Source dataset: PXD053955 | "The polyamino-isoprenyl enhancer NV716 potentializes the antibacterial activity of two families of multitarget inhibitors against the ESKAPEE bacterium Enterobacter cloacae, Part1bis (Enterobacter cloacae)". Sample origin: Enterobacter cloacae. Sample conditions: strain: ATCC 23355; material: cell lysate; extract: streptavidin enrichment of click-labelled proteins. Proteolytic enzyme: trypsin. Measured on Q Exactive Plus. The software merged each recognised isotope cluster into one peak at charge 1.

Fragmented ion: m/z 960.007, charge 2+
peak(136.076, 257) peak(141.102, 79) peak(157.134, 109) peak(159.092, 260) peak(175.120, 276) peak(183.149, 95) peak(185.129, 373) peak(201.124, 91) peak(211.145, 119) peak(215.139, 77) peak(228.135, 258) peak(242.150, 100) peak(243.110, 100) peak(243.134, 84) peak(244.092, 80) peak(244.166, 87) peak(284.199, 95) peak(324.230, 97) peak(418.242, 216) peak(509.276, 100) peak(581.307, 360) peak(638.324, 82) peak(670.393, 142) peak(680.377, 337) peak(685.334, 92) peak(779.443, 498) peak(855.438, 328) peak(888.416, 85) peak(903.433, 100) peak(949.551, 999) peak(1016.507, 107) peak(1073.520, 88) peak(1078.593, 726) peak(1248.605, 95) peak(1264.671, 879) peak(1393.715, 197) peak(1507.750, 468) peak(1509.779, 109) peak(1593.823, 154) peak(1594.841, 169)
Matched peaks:
- y1, 175.12
- y4, 418.24
- y5, 581.31
- y6, 680.38
- y7, 779.44
- y9, 949.55
- y10, 1078.59
- y11, 1264.67
- y12, 1393.72
- y13, 1507.75
- b2, 185.13
- b3, 284.20
- b5-NH3, 509.28
- a2, 157.13
- internal VQ, 228.14
- internal QN, 243.11
- internal NE, 244.09
- immonium Y, 136.08
- immonium W, 159.09
Likeliest peptide: LAVQNEWEGIVVYGSVR
Confidence: outside chance
Other contenders: IAVQNEWEGLVVYGSVR (outside chance); IAVQNEWEGIVVYGSVR (outside chance)
These differ only by I and L, which have the same mass.
Observed mass: 1917.999 Da